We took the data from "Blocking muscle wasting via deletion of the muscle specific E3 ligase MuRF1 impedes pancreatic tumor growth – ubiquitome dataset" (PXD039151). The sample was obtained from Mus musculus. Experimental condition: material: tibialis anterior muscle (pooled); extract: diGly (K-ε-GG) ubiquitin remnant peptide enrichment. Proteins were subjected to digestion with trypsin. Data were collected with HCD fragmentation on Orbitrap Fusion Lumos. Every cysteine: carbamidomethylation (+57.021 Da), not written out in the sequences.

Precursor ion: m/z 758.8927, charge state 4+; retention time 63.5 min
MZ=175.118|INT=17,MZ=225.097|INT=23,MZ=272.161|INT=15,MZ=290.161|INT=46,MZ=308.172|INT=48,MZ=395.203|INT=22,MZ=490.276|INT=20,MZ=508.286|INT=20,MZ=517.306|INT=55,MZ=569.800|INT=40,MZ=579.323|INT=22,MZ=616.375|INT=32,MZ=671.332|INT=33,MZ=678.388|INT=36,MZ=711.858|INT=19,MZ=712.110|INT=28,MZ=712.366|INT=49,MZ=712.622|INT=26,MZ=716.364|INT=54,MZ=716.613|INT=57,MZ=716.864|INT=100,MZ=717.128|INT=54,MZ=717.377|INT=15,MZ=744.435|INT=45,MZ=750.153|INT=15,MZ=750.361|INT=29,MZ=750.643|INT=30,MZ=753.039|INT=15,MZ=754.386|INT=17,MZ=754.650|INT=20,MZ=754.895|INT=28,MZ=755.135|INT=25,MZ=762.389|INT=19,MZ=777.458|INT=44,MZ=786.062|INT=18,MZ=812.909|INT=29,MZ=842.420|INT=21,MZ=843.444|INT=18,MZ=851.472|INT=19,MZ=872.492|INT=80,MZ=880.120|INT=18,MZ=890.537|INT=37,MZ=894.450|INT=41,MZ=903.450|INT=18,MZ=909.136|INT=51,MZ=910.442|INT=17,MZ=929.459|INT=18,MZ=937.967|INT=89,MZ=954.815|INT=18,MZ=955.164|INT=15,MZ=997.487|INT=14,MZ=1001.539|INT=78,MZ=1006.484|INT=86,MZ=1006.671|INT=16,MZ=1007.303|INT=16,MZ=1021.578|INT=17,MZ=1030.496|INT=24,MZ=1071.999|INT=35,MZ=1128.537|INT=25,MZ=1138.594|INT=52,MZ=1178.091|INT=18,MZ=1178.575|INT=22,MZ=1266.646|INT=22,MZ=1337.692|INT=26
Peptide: GIHSLAVVLMHSYTWAQHEQQVGTLAR - high, 99%
Intensity explained: 77% | Bonds covered: 22 of 26 | Source protein: 5-oxoprolinase (Oplah, Q8K010)
Ion assignments: {"y25(4+) M+2": 716.864, "y16(2+)": 937.967, "y17(2+)": 1006.484, "y8": 872.492, "y9": 1001.539, "y25(4+) M+1": 716.613, "y5": 517.306, "y25(4+)": 716.364, "y10": 1138.594, "y24(3+)": 909.136, "b3": 308.172, "b6(2+)": 290.161, "y7": 744.435, "b8": 777.458, "y15(2+)": 894.450, "y10(2+)": 569.800, "b9": 890.537, "b7": 678.388, "y18(2+)": 1071.999, "y17(3+)": 671.332, "y6": 616.375, "y14(2+)": 812.909, "parent-NH3(4+) M+1": 754.895, "y12": 1337.692, "y19(2+)": 1128.537, "internal HS": 225.097, "b6": 579.323, "y11": 1266.646, "b4": 395.203, "y22(3+)": 842.420, "b5-H2O": 490.276, "b5": 508.286, "parent-NH3(4+)": 754.650, "y13(2+)": 762.389, "y23(3+)": 880.120, "y16-NH3(2+)": 929.459, "y25(3+)": 954.815, "y20(2+)": 1178.091, "b10": 1021.578, "parent-H2O(4+)": 754.386, "y1": 175.118, "internal SLA": 272.161, "y17-H2O(2+)": 997.487}